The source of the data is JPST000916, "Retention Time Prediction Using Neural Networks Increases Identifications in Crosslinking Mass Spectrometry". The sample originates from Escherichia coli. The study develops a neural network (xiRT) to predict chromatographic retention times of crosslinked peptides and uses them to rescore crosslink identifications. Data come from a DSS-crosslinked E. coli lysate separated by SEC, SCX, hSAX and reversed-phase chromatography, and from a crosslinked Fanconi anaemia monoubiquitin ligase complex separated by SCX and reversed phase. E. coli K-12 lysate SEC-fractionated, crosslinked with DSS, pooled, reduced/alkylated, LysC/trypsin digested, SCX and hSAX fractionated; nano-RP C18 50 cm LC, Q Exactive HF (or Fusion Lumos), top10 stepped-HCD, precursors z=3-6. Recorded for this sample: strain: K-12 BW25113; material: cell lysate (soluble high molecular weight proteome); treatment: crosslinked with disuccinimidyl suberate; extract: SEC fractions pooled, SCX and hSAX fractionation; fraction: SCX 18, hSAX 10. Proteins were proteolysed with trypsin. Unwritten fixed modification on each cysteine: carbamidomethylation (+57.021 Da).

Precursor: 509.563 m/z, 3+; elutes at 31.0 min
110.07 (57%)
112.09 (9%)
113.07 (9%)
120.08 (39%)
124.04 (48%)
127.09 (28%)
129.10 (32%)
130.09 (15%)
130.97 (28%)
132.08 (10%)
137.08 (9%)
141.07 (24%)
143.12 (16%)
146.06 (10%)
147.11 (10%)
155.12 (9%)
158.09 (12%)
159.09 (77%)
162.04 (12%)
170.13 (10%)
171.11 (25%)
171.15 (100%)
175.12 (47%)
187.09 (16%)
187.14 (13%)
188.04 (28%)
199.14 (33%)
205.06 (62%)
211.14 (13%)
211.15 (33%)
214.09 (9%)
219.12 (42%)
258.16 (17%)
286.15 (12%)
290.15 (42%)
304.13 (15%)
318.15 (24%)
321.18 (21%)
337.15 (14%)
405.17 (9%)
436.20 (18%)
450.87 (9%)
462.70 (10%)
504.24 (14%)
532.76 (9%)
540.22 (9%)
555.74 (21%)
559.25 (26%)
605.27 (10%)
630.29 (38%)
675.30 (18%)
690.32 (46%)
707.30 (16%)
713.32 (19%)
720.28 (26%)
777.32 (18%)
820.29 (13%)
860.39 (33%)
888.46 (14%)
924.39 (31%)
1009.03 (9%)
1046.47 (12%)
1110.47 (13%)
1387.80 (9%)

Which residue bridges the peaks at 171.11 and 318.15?
The gap amounts to 147.04; the matching residue is methionine (M) with oxidation at residue mass 147.04.

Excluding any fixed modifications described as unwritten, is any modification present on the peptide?
Yes. Mods: oxidation on M3 and oxidation on M7.

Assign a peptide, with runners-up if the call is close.
1) LGM[Oxidation]VWFM[Oxidation]GHDSSK (0.99)

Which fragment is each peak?
159.09 -> imm W, 110.07 -> imm H, 120.08 -> imm F, 630.29 -> y6+, 860.39 -> y8-CH4SO+, 129.10 -> y1-H2O+, 924.39 -> y8+, 171.11 -> b2+, 318.15 -> b3+, 321.18 -> y3+, 555.74 -> y9++, 713.32 -> y7-CH4SO+, 436.20 -> y4+, 777.32 -> y7+, 675.30 -> y12-CH4SO++, 143.12 -> a2+, 707.30 -> y12++, 130.09 -> y1-NH3+, 304.13 -> int(GM[Oxidation]V), 1110.47 -> y9+, 1046.47 -> y9-CH4SO+, 462.70 -> y8++, 147.11 -> y1+, 605.27 -> y10++

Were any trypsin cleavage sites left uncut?
Count: 0.

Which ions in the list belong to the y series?
y1, y3, y4, y6, y7, y8, y9, y10 and y12.

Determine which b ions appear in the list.
b2 and b3.